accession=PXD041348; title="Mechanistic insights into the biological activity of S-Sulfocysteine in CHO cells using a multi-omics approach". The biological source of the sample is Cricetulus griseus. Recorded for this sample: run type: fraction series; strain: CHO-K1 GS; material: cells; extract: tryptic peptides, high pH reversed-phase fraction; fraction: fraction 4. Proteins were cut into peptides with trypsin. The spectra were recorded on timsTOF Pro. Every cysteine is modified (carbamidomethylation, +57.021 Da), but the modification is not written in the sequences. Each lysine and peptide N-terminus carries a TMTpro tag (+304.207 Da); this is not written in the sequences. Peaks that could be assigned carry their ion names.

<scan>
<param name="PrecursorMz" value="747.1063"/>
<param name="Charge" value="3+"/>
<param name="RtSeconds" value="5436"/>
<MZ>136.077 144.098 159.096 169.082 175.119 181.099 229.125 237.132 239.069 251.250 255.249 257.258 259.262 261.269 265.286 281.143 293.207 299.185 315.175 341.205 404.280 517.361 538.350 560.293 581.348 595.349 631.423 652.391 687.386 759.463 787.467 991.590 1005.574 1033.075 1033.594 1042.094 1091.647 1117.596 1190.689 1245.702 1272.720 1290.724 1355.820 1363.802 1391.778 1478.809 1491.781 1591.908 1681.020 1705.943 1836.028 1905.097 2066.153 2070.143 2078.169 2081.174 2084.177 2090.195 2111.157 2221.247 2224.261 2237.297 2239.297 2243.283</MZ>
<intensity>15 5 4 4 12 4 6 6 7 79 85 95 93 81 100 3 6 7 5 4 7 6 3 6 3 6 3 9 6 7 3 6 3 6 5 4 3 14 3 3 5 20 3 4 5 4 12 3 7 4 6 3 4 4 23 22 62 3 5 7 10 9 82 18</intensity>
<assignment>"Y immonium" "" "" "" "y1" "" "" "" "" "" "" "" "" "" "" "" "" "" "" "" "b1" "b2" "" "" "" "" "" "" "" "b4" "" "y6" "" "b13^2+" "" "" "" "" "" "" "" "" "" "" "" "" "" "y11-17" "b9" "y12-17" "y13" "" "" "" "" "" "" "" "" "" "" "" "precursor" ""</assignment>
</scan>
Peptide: VINQYQVVKPTADR
How sure: 0.90
Modified residues: only the fixed ones | Calculated mass: 2238.2981 Da | Precursor mass error: -0.5 ppm | Cleavages seen: 6 of 13 | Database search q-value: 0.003 | Measured neutral mass: 2238.297 Da | Order taken from the database: N3-Q4, Y5-V8, P10-D13